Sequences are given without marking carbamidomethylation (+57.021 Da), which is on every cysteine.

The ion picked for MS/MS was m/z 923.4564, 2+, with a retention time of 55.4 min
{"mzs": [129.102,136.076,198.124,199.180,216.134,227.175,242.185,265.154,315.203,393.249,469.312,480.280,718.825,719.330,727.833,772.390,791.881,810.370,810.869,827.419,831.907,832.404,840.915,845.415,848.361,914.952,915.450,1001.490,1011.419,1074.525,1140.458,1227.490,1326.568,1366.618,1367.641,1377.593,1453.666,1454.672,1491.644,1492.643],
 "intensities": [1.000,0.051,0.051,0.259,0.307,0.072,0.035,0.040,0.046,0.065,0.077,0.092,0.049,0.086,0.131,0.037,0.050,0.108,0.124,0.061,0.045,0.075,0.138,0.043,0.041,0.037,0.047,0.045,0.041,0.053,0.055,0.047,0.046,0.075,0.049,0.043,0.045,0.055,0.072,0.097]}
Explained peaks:
216.13	internal-SK
199.18	a2
840.92	b14^2
810.87	y13^2 iso1
810.37	y13^2
1492.64	y12 iso1
480.28	y4
469.31	b4
832.40	b14-17^2
1366.62	b11
227.18	b2
1491.64	y12
393.25	y3
1454.67	b12 iso1
1074.53	b9
136.08	immonium Y
198.12	internal-SK-18
718.83	b12-17^2
315.20	internal-SKV
831.91	b14-18^2
1001.49	y8
1453.67	b12
1377.59	y11
845.42	b7
265.15	y2
772.39	y6
242.19	internal-IK
Matches:
1) LIKNCSETQYESKVF	confident
Monoisotopic mass: 1844.8979 Da | Share of listed intensity explained: 57% | Bonds covered: 9 of 14 | Protein match: 14-3-3 protein gamma (YWHAG, P61981) | Location: 108-122 | Organism: Homo sapiens | Precursor neutral mass: 1844.898 Da | Residues the ladder does not order: C5-E7, T8-Q9, Y10-E11

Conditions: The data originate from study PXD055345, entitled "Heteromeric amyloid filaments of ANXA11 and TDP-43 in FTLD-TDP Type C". Material from Homo sapiens was analysed. Conditions of this sample: material: prefrontal cortex, sarkosyl-insoluble filament extract; clinical group: FTLD-TDP type C; extract: sarkosyl-insoluble, chymotrypsin digest; fraction: 4. Cleavage enzyme: chymotrypsin. For these measurements the instrument was Q Exactive Plus and fragmentation was done by HCD.